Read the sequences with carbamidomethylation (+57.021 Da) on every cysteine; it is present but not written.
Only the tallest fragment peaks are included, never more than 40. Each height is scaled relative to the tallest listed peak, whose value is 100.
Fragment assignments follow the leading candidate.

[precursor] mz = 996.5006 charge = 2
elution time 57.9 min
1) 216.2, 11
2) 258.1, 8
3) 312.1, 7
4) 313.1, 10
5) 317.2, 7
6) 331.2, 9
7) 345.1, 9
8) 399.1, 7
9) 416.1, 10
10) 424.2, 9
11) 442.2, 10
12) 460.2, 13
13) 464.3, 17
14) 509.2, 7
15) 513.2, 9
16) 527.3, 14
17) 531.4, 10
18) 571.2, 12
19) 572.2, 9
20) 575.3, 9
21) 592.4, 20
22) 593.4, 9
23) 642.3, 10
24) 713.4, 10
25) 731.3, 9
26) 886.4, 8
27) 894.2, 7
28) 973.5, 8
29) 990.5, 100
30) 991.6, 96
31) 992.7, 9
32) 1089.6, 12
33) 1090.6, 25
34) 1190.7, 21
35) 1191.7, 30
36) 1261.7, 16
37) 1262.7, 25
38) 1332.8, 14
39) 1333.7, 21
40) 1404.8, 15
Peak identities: 317.2 is y3 +GLK, 464.3 is y4 +F, 592.4 is y5 +Q, 990.5 is y9, 1089.6 is y10 +V, 1190.7 is y11 +T, 1261.7 is y12 +A, 1332.8 is y13 +A, 460.2 is b4, 731.3 is b7 +EAA, 575.3 is y5-NH3, 973.5 is y9-NH3, 442.2 is b4-H2O, 571.2 is b5-H2O, 642.3 is b6-H2O, 713.4 is b7-H2O, 886.4 is b9-NH3, 593.4 is y5 M+1
First choice: EDSQEAAATVPSTIQFGLK (prob. 0.99)
Modifications: none; Chemical formula: C86H138N22O32; Mass error: +1.0 ppm; Explained intensity: 46%; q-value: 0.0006

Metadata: The biological material was derived from Sus scrofa domesticus. The sample: strain: Duroc; material: seminal plasma extracellular vesicles; method: nano-LC C18, Orbitrap Fusion Lumos, positive mode, data-dependent acquisition. The proteins had been digested by trypsin. Fragmentation | HCD. Fragment tolerance: 0.5 m/z.